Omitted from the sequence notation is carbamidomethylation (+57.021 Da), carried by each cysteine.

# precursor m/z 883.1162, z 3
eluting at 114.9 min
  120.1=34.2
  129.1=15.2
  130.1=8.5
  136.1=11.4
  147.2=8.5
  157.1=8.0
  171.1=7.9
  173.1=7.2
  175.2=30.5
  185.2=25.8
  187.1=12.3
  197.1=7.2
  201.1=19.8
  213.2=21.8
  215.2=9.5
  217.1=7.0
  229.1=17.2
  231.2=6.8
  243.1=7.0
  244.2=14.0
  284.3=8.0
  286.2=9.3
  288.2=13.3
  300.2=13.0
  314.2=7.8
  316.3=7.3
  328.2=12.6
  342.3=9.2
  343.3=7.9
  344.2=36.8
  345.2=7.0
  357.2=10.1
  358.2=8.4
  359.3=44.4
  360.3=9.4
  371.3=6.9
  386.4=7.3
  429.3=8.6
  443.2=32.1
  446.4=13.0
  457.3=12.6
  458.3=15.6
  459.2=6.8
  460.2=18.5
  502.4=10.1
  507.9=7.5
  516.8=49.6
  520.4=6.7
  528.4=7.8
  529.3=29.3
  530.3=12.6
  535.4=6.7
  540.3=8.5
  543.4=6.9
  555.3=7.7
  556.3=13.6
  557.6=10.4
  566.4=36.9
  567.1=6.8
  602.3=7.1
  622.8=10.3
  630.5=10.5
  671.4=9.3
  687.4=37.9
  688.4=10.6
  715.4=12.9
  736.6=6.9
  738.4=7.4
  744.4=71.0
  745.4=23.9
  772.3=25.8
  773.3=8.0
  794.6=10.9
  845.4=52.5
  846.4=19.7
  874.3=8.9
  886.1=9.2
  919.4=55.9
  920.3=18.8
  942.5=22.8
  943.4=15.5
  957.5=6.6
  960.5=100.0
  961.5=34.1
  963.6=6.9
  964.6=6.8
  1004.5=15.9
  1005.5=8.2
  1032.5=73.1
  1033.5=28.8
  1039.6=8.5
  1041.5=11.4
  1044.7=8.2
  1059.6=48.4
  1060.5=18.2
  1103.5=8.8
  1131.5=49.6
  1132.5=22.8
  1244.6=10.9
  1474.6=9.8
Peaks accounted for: 960.5 -> y10+; 1032.5 -> b10+; 744.4 -> y8+; 919.4 -> b9+; 845.4 -> y9+; 516.8 -> b10++; 1131.5 -> b11+; 359.3 -> y3+; 687.4 -> y7+; 566.4 -> b11++; 344.2 -> y7++; 120.1 -> imm. F; 961.5 -> y10+ isotope; 175.2 -> y1+; 529.3 -> b5+; 1033.5 -> b10+ isotope; 772.3 -> b8+; 745.4 -> y8+ isotope; 942.5 -> y10-H2O+; 1132.5 -> b11+ isotope; 846.4 -> y9+ isotope; 920.3 -> b9+ isotope; 460.2 -> b9++; 1004.5 -> a10+; 458.3 -> y4+; 943.4 -> y10-H2O+ isotope; 129.1 -> a1+; 288.2 -> y2+; 715.4 -> b7+; 530.3 -> b5+ isotope; 1041.5 -> y11-H2O+; 794.6 -> b15++; 1244.6 -> b12+; 688.4 -> y7+ isotope; 630.5 -> y6+; 622.8 -> b12++; 357.2 -> b3+; 1474.6 -> b14+; 360.3 -> y3+ isotope; 671.4 -> b13-H2O++; 157.1 -> y1-H2O+; 773.3 -> b8+ isotope; 957.5 -> y19-H2O++
Candidate sequences:
  RAEGDGEGFIVIDDLVDTGGTAVAIR with an M+1 precursor - very likely, 90%
  EALESELM[Oxidation]LLEAENMQLRDKLR - long shot, 5%
Elemental formula: C113H184N32O41
Calculated mass: 2645.3297 Da
Matched intensity: 65%
Backbone bonds with an ion: 19 of 25
Measured neutral mass: 2646.327 Da (M+1 peak)
Order not shown by the fragments: R1-E3, G4-D5, G6-E7, T21-A22

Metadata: Conditions of this sample: organism: Salmonella enterica serovar Typhimurium; material: cells; medium: M9CA medium with glucose. The digestion used trypsin. Which instrument? Orbitrap Fusion Lumos. MS2 resolution: low (0.5 m/z tolerance).